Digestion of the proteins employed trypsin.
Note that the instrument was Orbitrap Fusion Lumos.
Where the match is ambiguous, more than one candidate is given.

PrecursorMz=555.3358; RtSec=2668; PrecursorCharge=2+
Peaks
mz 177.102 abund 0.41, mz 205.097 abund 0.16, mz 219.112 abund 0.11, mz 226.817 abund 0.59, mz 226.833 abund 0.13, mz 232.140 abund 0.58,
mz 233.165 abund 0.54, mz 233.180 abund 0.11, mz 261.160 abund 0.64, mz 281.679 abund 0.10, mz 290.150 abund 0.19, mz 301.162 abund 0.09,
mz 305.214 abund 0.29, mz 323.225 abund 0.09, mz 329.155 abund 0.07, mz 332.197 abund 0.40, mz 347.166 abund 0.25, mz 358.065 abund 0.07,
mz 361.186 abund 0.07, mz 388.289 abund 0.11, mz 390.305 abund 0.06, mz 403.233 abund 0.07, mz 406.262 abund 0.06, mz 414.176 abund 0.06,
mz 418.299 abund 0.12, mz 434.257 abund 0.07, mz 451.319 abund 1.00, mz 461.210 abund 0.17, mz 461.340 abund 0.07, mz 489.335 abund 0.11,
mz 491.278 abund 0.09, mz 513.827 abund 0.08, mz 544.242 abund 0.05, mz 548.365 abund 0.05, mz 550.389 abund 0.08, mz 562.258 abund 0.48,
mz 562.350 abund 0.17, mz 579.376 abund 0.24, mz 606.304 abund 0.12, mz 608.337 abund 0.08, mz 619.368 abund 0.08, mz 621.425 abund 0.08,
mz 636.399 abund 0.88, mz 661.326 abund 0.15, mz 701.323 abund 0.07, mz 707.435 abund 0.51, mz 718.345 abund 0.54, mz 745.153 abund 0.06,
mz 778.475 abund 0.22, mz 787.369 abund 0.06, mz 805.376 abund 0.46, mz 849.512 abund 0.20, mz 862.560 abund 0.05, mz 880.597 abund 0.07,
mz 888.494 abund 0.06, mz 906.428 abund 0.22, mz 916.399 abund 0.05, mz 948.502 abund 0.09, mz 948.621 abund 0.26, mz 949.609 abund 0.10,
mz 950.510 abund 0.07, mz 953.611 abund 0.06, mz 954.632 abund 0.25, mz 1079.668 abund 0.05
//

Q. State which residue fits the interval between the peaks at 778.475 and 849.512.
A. The difference is 71.037, which corresponds to alanine (A), residue mass 71.037.

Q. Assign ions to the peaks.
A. y1 = 451.319, y2 = 579.376, y3 = 636.399, y4 = 707.435, y5 = 778.475, y6 = 849.512, b2 = 261.160, b3 = 332.197, b4 = 403.233, y2-NH3 = 562.350, y3-NH3 = 619.368, a2 = 233.165, int FAA = 290.150, int FAAA = 361.186, whole tag = 305.214

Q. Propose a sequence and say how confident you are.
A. LFAAAGQK(tmtpro)
Reliability: 99%

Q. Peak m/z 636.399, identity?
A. m/z 636.399 = y3; the last 3 residues (GQK), charge 1+.

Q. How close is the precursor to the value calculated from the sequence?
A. The expected m/z is 555.3355, making the error +0.5 ppm.

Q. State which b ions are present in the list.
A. b2, b3 and b4.

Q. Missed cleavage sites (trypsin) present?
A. Missed cleavages: none.